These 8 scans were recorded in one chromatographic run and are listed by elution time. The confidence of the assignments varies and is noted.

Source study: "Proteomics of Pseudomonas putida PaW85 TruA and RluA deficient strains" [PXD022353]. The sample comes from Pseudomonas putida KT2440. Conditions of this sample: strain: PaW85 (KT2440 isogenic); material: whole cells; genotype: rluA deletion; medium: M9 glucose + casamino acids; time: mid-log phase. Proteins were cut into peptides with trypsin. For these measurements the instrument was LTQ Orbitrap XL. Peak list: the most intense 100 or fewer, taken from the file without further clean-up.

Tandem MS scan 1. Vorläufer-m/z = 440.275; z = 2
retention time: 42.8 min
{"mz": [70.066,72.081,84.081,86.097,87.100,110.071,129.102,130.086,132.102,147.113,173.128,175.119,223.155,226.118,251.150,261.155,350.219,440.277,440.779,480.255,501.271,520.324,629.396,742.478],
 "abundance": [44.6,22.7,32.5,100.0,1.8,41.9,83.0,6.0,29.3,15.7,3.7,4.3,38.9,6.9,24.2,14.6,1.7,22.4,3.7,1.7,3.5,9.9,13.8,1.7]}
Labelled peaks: 147.113 = y1+ +K; 261.155 = y2+ +N; 629.396 = y6+; 742.478 = y7+ +I; 251.150 = b2+ +HI; 350.219 = b3+ +V; 520.324 = b5+ +VA; 129.102 = y1-H2O+; 130.086 = y1-NH3+; 223.155 = a2+; 440.277 = prec++; 72.081 = V immonium; 84.081 = K-NH3 immonium; 86.097 = L/I immonium; 110.071 = H immonium; 87.100 = L/I immonium iso1; 440.779 = prec++ iso1
Potential peptides:
1. HIVVAVNK (prob. 99%)
Mods: none
Calculated mass: 878.5338 Da
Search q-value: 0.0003

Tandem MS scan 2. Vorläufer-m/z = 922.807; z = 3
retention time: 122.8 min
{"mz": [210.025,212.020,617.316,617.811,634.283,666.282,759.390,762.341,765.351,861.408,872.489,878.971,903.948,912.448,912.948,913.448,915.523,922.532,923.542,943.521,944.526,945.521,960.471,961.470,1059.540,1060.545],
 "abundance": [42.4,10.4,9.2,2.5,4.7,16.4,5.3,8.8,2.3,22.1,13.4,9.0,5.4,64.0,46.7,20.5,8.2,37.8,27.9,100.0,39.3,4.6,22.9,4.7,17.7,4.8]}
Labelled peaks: 634.283 = y5+; 762.341 = y6+ +Q; 861.408 = y7+ +V; 960.471 = y8+ +V; 1059.540 = y9+ +V; 912.448 = y17++; 759.390 = b7+; 872.489 = b8+ +L; 943.521 = b9+ +A; 903.948 = y17-NH3++; 915.523 = a9+; 912.948 = y17++ iso1; 913.448 = y17++ iso2; 944.526 = b9+ iso1; 945.521 = b9+ iso2; 961.470 = y8+ iso1; 1060.545 = y9+ iso1
Potential peptides:
1. SRVTSEVLAPPANNGDVVVVQTQDDR (prob. 90%)
Mods: none
Calculated mass: 2765.3944 Da
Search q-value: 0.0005

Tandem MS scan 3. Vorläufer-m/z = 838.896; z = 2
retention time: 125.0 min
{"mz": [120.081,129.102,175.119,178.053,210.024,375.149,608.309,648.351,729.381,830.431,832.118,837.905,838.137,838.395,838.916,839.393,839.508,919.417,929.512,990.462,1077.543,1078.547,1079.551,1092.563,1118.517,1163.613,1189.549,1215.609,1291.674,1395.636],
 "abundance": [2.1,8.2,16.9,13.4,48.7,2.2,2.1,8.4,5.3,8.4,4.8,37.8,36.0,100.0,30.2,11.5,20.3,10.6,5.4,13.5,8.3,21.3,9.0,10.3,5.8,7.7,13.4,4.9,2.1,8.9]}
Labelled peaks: 175.119 = y1+ +R; 919.417 = y8+; 990.462 = y9+ +A; 1118.517 = y10+ +Q; 1189.549 = y11+ +A; 375.149 = b4+; 120.081 = F immonium
Potential peptides:
1. SSAELAQAFDEGPAQR (prob. 90%)
Mods: none
Calculated mass: 1675.7802 Da
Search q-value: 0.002

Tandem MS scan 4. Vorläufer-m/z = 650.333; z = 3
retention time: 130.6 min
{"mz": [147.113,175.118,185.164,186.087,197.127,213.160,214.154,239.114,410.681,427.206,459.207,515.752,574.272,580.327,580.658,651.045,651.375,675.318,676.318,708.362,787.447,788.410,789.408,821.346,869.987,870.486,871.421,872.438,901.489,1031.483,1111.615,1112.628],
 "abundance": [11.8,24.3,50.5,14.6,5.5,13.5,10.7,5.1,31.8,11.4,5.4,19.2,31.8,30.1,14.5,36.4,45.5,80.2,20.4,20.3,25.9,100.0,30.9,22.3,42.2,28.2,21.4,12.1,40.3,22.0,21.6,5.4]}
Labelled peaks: 175.118 = y1+ +R; 427.206 = y3+ +HD; 574.272 = y4+ +F; 675.318 = y5+ +T; 788.410 = y6+ +I; 901.489 = y7+ +I; 1111.615 = y9+ +PL; 821.346 = b7-NH3+; 410.681 = b7-H2O++; 459.207 = b8-H2O++; 1031.483 = b9-NH3+; 515.752 = b9-H2O++; 214.154 = a2+; 676.318 = y5+ iso1; 789.408 = y6+ iso1; 1112.628 = y9+ iso1
Potential peptides:
1. QLQESHDPLIITFHDR (prob. 90%)
Mods: none
Calculated mass: 1947.9803 Da
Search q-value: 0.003

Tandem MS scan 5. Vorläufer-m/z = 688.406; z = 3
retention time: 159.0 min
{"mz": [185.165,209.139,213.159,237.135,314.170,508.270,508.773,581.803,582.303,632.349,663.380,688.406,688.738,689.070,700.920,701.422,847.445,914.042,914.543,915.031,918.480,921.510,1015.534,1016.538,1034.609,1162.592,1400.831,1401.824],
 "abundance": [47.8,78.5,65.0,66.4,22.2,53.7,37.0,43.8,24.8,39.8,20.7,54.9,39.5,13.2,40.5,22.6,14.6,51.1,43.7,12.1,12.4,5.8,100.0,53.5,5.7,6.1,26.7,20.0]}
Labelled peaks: 921.510 = y7+; 1034.609 = y8+ +I; 1400.831 = y12+; 700.920 = y12++; 914.042 = y16++; 237.135 = b2+ +HV; 663.380 = b6+; 209.139 = a2+; 688.406 = prec+++; 314.170 = internal IEA; 688.738 = prec+++ iso1; 689.070 = prec+++ iso2; 701.422 = y12++ iso1; 914.543 = y16++ iso1; 1401.824 = y12+ iso1
Potential peptides:
1. HVIEALPLGVIKDDKFIR (prob. 60%)
Another precursor seems to contribute: IVFPANTPVNFR, charge 2, m/z 687.88; its peaks: 213.159 = b2+; 632.349 = y5+; 847.445 = y7+; 918.480 = y8+; 1015.534 = y9+

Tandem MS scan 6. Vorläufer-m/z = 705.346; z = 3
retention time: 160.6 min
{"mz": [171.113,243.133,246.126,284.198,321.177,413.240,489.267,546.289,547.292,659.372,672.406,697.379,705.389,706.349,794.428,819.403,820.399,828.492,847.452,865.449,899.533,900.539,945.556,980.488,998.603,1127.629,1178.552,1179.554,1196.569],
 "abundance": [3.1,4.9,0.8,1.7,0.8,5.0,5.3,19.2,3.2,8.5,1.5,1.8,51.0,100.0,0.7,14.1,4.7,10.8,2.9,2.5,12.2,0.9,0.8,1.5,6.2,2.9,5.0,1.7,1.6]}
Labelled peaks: 321.177 = y3+ +SSK; 489.267 = y5+ +PA; 546.289 = y6+ +G; 659.372 = y7+ +I; 819.403 = y8+ +C[Carbamidomethyl]; 243.133 = b2+ +EL; 794.428 = b7+; 980.488 = b9+ +AD; 1196.569 = b11+ +ES; 847.452 = b8-H2O+; 1178.552 = b11-H2O+; 171.113 = internal LG; 284.198 = internal LGL; 547.292 = y6+ iso1; 820.399 = y8+ iso1; 1179.554 = b11-H2O+ iso1
Potential peptides:
1. ELMHLGLADESVC[Carbamidomethyl]IGPASSK (prob. 99%)
Mods: carbamidomethylation on C13
Calculated mass: 2113.0184 Da
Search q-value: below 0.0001

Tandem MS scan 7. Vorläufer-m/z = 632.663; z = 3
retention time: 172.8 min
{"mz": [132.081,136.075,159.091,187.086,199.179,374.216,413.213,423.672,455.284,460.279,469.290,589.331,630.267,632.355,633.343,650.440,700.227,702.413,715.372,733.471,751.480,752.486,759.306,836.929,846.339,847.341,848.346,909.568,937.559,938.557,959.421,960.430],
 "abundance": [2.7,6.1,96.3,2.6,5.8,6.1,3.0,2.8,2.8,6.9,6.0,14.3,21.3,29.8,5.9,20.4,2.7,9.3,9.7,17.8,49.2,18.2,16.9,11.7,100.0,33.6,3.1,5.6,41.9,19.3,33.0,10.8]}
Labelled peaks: 413.213 = y3+ +HEK; 630.267 = y5+ +GC[Carbamidomethyl]; 759.306 = y6+ +E; 846.339 = y7+ +S; 423.672 = y7++; 959.421 = y8+ +L; 751.480 = b7+; 937.559 = b8+ +W; 733.471 = b7-H2O+; 460.279 = b8-H2O++; 909.568 = a8+; 159.091 = W immonium; 752.486 = b7+ iso1; 847.341 = y7+ iso1; 848.346 = y7+ iso2; 938.557 = b8+ iso1; 960.430 = y8+ iso1
Potential peptides:
1. GIRLPLTWLSEGC[Carbamidomethyl]HEK (prob. 90%)
Mods: carbamidomethylation on C13
Calculated mass: 1894.9724 Da
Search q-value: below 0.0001

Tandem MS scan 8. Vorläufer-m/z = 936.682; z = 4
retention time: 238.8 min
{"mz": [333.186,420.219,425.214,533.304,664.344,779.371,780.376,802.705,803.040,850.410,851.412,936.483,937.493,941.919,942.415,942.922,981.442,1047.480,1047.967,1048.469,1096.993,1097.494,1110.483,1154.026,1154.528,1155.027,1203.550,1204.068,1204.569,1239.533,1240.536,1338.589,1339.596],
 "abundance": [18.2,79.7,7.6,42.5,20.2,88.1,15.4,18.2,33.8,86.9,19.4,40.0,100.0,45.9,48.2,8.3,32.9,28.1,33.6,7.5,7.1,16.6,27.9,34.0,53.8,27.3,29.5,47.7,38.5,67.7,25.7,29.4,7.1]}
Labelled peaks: 333.186 = y3+ +ASR; 420.219 = y4+ +S; 533.304 = y5+ +I; 664.344 = y6+ +M; 779.371 = y7+ +D; 850.410 = y8+ +A; 981.442 = y9+ +M; 1110.483 = y10+ +E; 1239.533 = y11+ +E; 1338.589 = y12+ +V; 941.919 = b16++; 1047.480 = b18++ +PN; 1096.993 = b19++ +V; 1154.026 = b20++ +N; 1203.550 = b21++ +V; 802.705 = b21+++; 425.214 = internal PNVN; 780.376 = y7+ iso1; 803.040 = b21+++ iso1; 851.412 = y8+ iso1; 942.415 = b16++ iso1; 942.922 = b16++ iso2; 1097.494 = b19++ iso1; 1154.528 = b20++ iso1; 1155.027 = b20++ iso2; 1240.536 = y11+ iso1; 1339.596 = y12+ iso1
Potential peptides:
1. YEPNHPAANKDGYVYYPNVNVVEEMADMISASR (prob. 90%)
Mods: none
Calculated mass: 3742.7032 Da
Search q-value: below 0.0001